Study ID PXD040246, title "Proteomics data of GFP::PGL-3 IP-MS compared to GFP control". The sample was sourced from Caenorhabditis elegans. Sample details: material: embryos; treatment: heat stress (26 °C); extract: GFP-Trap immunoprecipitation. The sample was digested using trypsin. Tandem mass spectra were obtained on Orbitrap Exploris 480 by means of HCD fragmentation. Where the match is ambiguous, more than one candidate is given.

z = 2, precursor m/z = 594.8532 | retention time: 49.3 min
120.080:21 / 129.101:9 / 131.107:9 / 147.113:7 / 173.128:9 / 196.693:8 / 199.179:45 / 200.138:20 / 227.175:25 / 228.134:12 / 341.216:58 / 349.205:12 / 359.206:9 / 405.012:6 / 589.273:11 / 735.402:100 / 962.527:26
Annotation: immonium F (120.080) | y1-H2O (129.101) | y1 (147.113) | a2 (199.179) | LN-CO internal (200.138) | b2 (227.175) | LN internal (228.134) | b3 (341.216) | y3 (349.205) | y7 (735.402) | y9 (962.527)
Likeliest peptide: ILNIPAAFTTK (confidence 0.99)
Formula: C56H93N13O15
Calculated monoisotopic mass: 1187.6914 Da
Backbone bonds with an ion: 5 of 10
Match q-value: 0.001
From protein: FANCD2 (fcd-2, Q9U2H4)
Protein positions: 456-466
Taxon: Caenorhabditis elegans
Order taken from the database: P5-F8